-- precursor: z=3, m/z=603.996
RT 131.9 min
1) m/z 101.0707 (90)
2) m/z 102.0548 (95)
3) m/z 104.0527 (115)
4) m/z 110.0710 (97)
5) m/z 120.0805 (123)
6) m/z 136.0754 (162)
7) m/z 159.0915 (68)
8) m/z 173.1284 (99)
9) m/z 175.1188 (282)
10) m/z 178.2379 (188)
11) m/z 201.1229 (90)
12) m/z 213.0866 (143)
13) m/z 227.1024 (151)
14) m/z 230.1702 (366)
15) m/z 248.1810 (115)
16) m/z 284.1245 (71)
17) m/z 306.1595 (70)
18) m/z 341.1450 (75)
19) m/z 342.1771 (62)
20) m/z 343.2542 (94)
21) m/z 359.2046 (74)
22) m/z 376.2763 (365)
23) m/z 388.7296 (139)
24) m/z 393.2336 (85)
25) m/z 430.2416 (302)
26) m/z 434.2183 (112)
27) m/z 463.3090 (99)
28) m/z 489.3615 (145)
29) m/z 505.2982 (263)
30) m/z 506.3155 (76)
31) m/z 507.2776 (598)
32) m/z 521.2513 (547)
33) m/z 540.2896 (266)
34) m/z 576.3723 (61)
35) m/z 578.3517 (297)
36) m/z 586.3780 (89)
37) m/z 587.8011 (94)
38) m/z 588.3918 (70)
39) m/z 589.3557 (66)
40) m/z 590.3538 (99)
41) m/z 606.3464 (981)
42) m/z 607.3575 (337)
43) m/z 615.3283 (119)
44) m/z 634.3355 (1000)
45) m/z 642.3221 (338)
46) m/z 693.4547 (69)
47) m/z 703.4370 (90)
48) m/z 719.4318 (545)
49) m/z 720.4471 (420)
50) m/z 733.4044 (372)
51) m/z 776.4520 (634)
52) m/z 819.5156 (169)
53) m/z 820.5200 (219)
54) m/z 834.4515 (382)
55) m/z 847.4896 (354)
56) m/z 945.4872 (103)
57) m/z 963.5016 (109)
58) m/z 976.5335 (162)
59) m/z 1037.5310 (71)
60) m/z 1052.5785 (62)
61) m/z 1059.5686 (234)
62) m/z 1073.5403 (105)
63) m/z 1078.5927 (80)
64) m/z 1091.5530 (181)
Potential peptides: {"[TMT6plex]-YNVLGAETVISQMR": "99%"}
Modifications: a TMT 6/10/11-plex tag on the N-terminus | Molecular formula: C76[13C]4H133N20[15N]O24S | Explained intensity: 60% | Bonds covered: 13 of 13 | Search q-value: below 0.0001 | Protein: Uncharacterized protein (HNRNPUL2, A0ABI7YLJ9) | Location: 482-495 | Organism: Felis catus | Order not shown by the fragments: none
Fragment matches: [(101.07, "immonium Q"), (102.05, "immonium E"), (104.05, "immonium M"), (136.08, "immonium Y"), (173.13, "TV-CO internal"), (175.12, "y1"), (201.12, "TV internal"), (230.17, "cleaved tag"), (306.16, "y2"), (393.23, "b1"), (434.22, "y3"), (507.28, "b2"), (521.25, "y4"), (578.35, "a3"), (606.35, "b3"), (634.34, "y5"), (719.43, "b4"), (733.40, "y6"), (776.45, "b5"), (834.45, "y7"), (847.49, "b6"), (945.49, "y8-H2O"), (963.50, "y8"), (976.53, "b7"), (1059.57, "b8-H2O"), (1073.54, "y10-H2O"), (1091.55, "y10")]
Probable second peptide in the scan: [TMT6plex]-LYTLVMTDPDAPSR, 3+, precursor 603.32. Ions: y3 359.20, y4 430.24, b2 506.32, y6 642.32, b4 720.45, b5 819.52

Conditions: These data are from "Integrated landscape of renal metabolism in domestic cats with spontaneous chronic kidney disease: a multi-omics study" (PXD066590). Source organism: Felis catus. Recorded for this sample: material: kidney cortex. The proteins had been digested by trypsin. Instrument = Orbitrap Fusion Lumos.